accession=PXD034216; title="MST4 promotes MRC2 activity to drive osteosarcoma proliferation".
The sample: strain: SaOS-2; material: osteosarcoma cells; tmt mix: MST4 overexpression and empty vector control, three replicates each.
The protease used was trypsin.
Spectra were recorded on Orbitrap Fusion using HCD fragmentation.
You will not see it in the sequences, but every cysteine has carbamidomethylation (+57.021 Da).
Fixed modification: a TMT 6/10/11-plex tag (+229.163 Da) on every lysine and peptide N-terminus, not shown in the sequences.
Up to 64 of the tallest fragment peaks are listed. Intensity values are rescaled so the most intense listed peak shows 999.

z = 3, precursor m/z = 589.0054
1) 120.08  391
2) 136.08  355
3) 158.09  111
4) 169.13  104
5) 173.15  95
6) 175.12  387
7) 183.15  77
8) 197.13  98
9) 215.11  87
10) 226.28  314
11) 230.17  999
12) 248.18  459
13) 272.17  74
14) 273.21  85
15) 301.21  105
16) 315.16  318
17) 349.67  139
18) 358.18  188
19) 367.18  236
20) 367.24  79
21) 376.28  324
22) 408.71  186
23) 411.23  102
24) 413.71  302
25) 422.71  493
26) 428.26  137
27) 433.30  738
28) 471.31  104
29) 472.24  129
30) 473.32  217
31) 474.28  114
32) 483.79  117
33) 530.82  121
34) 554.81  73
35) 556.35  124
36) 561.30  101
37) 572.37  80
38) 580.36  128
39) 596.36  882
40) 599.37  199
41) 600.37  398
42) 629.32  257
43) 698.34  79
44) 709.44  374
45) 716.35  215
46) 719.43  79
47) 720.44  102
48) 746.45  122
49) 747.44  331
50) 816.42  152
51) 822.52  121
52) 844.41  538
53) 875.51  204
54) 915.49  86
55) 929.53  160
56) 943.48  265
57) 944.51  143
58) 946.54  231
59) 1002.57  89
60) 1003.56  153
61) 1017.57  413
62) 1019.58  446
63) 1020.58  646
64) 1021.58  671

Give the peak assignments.
120.08 = imm F, 136.08 = imm Y, 230.17 = intact tag, 315.16 = b3++, 349.67 = b4-H2O++, 376.28 = y1, 413.71 = b5-H2O++, 422.71 = b5++, 433.30 = y2, 472.24 = b6++, 596.36 = y3, 629.32 = b3, 698.34 = b4-H2O, 709.44 = y4, 716.35 = b4, 816.42 = a5, 822.52 = y5, 844.41 = b5, 943.48 = b6

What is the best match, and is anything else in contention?
HFDSQVIIYGK (confidence 99%)

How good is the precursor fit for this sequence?
theoretical_mz=589.0065; error=-1.8 ppm.

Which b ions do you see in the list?
b3, b4, b5 and b6.